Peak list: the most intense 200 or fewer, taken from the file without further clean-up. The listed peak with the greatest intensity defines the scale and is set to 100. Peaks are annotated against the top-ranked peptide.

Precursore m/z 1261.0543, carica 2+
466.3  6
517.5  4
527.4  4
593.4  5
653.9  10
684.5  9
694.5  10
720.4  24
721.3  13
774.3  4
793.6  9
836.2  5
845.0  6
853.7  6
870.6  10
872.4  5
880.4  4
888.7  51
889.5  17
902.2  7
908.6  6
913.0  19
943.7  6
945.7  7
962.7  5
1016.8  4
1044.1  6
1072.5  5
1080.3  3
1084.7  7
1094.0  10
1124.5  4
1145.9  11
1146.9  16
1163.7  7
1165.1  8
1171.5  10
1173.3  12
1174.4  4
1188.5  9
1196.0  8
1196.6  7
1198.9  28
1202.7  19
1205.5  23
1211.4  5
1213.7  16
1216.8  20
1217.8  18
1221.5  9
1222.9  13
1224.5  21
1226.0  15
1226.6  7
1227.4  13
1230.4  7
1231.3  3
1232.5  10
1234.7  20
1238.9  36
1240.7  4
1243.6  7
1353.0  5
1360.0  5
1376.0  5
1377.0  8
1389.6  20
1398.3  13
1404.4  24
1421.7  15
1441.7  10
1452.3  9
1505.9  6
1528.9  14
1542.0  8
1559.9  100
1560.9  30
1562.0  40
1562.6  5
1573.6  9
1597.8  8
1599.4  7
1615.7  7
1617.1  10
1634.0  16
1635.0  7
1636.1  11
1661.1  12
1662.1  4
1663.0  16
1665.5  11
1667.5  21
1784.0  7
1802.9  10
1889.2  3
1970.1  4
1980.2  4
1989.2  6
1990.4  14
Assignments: 517.5 -> y(4)-NH3, 720.4 -> y(6), 721.3 -> y(6) M+1, 870.6 -> y(8)-H2O, 888.7 -> y(8), 889.5 -> y(8) M+1, 962.7 -> b(9), 1016.8 -> y(9), 1145.9 -> y(10), 1146.9 -> b(11), 1376.0 -> y(12), 1377.0 -> b(13), 1505.9 -> b(14), 1542.0 -> y(14)-H2O, 1559.9 -> y(14), 1560.9 -> y(14) M+1, 1615.7 -> b(15)-H2O, 1634.0 -> b(15), 1635.0 -> b(15) M+1, 1661.1 -> y(15), 1662.1 -> y(15) M+1, 1784.0 -> b(17)-H2O, 1970.1 -> b(19)-H2O
Rank 1: SPTEESTETPSTEEQPASVEEEK, 90%
Source protein: Uncharacterized protein (SELMODRAFT_443333, D8S0I6)
Taxon: Selaginella moellendorffii
Neutral mass: 2520.094 Da
Order not shown by the fragments: S1-E8, P10-S11, T12-E13, P16-A17, S18-K23

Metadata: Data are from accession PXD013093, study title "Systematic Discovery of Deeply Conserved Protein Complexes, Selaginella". The sample under study is from Selaginella moellendorffii. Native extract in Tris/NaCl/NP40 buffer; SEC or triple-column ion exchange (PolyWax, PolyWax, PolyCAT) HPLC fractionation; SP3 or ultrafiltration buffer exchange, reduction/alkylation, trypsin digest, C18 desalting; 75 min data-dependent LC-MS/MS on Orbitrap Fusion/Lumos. Sample conditions: run type: fraction series; material: green tissue; extract: native protein extract, size exclusion chromatography; fraction: SEC fraction 03. Proteins were proteolysed with trypsin. Mass spectrometer used: Orbitrap Fusion Lumos. Expect fragment mass errors of up to 0.5 m/z.